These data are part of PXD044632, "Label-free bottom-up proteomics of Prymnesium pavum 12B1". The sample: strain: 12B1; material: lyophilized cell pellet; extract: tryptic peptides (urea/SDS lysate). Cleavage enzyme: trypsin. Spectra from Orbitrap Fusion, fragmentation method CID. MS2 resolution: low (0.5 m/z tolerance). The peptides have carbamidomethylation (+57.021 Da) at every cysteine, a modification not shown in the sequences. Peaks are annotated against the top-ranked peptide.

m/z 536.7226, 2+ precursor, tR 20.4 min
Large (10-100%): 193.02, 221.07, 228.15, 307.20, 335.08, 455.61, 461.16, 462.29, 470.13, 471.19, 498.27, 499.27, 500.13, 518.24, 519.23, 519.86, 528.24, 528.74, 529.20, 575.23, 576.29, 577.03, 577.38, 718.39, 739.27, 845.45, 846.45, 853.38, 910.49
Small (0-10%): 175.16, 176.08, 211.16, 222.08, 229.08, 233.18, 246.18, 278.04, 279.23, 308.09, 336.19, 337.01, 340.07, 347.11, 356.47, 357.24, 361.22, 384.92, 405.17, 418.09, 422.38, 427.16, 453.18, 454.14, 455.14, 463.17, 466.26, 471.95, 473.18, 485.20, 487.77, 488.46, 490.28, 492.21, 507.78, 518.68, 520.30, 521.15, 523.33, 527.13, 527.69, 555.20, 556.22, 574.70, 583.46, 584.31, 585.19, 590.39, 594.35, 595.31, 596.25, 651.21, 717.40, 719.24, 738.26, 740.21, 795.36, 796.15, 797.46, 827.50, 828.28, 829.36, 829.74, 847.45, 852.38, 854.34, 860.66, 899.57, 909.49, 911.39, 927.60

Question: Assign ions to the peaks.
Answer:
| m/z | ion |
|---|---|
| 175.16 | y1 +R |
| 347.11 | y3 +GD |
| 461.16 | y5 +GG |
| 518.24 | y6 +G |
| 575.23 | y7 +G |
| 738.26 | y8 +Y |
| 795.36 | y9 +G |
| 852.38 | y10 +G |
| 221.07 | b2 +YG |
| 278.04 | b3 +G |
| 335.08 | b4 +G |
| 498.27 | b5 +Y |
| 555.20 | b6 +G |
| 651.21 | b8-H2O |
| 193.02 | a2 |
| 307.20 | a4 |
| 470.13 | a5 |

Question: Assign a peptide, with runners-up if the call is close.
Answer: YGGGYGGGGGDR
Confidence: 0.99

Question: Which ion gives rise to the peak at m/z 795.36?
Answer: Peak m/z 795.36 -> y9: the last 9 residues (GYGGGGGDR), charge 1+.

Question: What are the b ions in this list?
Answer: b2, b3, b4, b5 and b6.